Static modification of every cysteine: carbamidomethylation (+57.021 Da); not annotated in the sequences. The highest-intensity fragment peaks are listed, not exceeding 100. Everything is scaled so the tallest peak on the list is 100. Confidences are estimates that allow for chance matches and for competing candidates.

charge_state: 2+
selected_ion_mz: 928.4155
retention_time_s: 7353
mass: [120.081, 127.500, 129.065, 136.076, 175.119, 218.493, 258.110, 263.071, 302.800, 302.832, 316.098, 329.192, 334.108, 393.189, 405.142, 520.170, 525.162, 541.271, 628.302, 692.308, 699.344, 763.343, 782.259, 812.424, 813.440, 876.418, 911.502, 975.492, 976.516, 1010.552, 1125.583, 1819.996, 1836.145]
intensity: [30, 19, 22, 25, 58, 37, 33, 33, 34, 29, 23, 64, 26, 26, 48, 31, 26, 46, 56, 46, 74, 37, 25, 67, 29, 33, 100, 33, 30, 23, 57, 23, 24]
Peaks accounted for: 175.119 y1 +R | 393.189 y3 +AM(ox) | 692.308 y6 +SPD | 763.343 y7 +A | 876.418 y8 +I | 975.492 y9 +V | 129.065 b2 +AG | 258.110 b3 +E | 405.142 b4 +M(ox) | 520.170 b5 +D | 782.259 b7 +FD | 329.192 y3-CH4SO | 541.271 y5-CH4SO | 628.302 y6-CH4SO | 699.344 y7-CH4SO | 812.424 y8-CH4SO | 1125.583 y11-CH4SO | 316.098 GEM(ox)-H2O internal | 334.108 GEM(ox) internal | 525.162 M(ox)DFD internal | 120.081 imm F
What it could be:
#1 AGEM(ox)DFDVVIASPDAM(ox)R (secure, 99%)
Calculated monoisotopic mass: 1854.8128 Da | Precursor error: +2.0 ppm | Backbone bonds with an ion: 11 of 16 | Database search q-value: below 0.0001 | Protein: Large ribosomal subunit protein uL1 (rplA, B4EYV2) | Taxon: Proteus mirabilis

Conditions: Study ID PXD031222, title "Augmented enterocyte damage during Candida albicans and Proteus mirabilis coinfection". Species in the dataset: Candida albicans and Proteus mirabilis HI4320. Sample conditions: strain: HI4320; medium: KBM cell culture medium; treatment: none (unconditioned medium); time: 5 h. The sample was digested using trypsin. Acquired on Q Exactive HF.